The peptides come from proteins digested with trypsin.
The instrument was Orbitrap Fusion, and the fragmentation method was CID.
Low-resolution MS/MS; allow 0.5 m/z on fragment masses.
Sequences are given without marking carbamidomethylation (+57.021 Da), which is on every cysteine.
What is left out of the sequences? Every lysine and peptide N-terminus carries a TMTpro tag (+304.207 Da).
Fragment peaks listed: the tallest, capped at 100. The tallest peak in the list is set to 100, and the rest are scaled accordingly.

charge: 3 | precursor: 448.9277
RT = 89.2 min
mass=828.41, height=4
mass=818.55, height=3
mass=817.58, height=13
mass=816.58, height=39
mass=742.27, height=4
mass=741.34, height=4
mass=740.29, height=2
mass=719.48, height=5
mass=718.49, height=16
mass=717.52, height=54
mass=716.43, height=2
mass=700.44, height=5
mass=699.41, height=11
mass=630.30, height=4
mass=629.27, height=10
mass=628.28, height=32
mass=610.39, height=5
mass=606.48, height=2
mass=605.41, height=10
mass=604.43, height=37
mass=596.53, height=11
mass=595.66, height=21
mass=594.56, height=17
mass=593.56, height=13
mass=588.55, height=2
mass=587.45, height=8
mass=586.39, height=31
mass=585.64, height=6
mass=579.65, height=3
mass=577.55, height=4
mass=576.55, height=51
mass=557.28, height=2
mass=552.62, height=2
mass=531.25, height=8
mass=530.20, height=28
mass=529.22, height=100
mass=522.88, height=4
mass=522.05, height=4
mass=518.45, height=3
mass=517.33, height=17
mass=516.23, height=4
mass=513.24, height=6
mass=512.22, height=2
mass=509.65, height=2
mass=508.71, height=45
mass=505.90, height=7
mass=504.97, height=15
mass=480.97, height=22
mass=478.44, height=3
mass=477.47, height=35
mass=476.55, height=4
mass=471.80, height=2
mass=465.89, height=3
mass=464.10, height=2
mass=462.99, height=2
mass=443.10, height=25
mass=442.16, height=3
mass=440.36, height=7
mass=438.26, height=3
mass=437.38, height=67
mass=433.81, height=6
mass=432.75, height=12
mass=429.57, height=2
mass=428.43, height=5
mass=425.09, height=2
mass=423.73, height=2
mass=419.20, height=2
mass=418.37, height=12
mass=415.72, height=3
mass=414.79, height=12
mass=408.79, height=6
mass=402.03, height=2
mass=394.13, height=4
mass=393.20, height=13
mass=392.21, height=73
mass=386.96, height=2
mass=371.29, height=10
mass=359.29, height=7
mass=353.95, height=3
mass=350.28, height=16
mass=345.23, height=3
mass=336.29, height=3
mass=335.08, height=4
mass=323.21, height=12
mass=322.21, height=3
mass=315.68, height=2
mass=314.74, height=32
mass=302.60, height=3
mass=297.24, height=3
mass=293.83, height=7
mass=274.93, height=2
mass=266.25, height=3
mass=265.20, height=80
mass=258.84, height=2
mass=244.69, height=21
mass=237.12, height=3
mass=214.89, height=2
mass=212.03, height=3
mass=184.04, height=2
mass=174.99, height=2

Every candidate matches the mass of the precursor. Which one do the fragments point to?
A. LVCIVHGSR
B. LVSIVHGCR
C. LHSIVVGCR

Best fit: B
Matched b and y ions per candidate: 8 for A, 20 for B and 8 for C.

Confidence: very strong
Ion assignments:
y(2) 335.08
y(3) 392.21
y(4) 529.22
y(4)++ 265.20
y(5) 628.28
y(5)++ 314.74
y(6) 741.34
y(6)++ 371.29
y(7) 828.41
y(7)++ 414.79
b(1) 418.37
b(2) 517.33
b(3) 604.43
b(4) 717.52
b(5) 816.58
b(6)++ 477.47
b(4)-H2O++ 350.28
a(3) 576.55
precursor-H2O+++ 443.10
y(3) isotope 393.20
b(1) isotope 419.20
b(2) isotope 518.45
y(4) isotope 530.20
b(3) isotope 605.41
y(5) isotope 629.27
b(4) isotope 718.49
b(5) isotope 817.58